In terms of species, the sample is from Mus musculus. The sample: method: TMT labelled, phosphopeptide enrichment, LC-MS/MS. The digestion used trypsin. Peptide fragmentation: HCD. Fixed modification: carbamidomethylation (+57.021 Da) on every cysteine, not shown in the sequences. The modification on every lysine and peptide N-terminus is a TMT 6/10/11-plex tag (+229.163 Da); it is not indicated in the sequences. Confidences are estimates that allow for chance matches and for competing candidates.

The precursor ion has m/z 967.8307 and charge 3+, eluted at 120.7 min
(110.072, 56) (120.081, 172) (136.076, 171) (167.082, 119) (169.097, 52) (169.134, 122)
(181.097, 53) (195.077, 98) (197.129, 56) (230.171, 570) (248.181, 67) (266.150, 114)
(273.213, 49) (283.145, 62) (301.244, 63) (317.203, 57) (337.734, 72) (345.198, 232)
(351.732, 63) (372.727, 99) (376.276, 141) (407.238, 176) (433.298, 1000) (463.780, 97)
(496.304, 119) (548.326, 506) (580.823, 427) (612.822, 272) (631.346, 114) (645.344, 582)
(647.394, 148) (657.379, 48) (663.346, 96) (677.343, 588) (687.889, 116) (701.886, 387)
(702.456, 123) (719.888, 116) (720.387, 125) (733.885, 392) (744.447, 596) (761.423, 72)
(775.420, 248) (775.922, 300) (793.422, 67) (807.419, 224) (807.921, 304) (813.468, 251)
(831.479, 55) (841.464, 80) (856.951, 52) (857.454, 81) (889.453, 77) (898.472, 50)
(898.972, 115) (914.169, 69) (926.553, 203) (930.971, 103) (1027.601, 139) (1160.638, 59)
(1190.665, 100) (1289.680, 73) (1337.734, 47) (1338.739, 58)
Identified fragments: 376.28 y1 +K; 433.30 y2 +G; 548.33 y3 +D; 647.39 y4 +V; 744.45 y5 +P; 372.73 y5^2; 345.20 b1 +D; 702.46 b2 +K; 351.73 b2^2; 612.82 b6^2; 677.34 b7^2 +E; 733.89 b8^2 +I; 807.42 b9^2 +F; 266.15 y3-17^2; 813.47 y6-98; 407.24 y6-98^2; 926.55 y7-98; 463.78 y7-98^2; 1027.60 y8-98; 1190.67 y9-98; 1337.73 y10-98; 1160.64 b6-64; 1289.68 b7-64; 317.20 a1; 169.13 PV-28 internal; 197.13 PV internal; 120.08 imm. F; 136.08 imm. Y; 230.17 cleaved tag; 807.92 b9^2+i; 1338.74 y10-98+i
Best hit: DKPM(ox)YDEIFYTLS(ph)PVDGK
Assignment confidence: 99%
Modified residues: oxidation on M4 and phosphorylation on S13
Formula: C121[13C]12H205N23[15N]3O41PS
Calculated mass: 2900.4528 Da
Precursor mass error: +6.0 ppm
Share of listed intensity explained: 63%
Protein match: EH domain-containing protein 3 (Ehd3, Q9QXY6)